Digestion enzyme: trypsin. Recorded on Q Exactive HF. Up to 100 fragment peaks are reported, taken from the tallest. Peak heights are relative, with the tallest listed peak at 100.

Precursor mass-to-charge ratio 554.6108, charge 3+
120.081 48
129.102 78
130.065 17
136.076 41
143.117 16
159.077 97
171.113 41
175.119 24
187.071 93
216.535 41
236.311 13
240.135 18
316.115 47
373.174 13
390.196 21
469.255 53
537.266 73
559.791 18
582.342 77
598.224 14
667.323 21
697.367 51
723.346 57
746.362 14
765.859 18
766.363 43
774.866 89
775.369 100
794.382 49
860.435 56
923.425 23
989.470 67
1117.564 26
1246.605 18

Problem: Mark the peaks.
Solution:
mz,ion
175.119,y1+
469.255,y3+
582.342,y4+
697.367,y5+
860.435,y6+
989.470,y7+
1117.564,y8+
1246.605,y9+
667.323,y10++
746.362,y12++
774.866,y13++
171.113,b2+
765.859,y13-H2O++
766.363,y13-NH3++
143.117,a2+
159.077,int GT
120.081,imm(F)
136.076,imm(Y)
775.369,y13++ M+1

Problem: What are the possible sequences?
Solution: LGGTSEKEYDIFFR (firm)

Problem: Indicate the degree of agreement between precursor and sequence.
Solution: The error is +0.5 ppm, given a calculated m/z of 554.6105.

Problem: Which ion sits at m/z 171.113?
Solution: The annotation at m/z 171.113 is b2+, which stands for the first 2 residues (LG), charge 1+.

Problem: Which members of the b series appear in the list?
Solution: b2.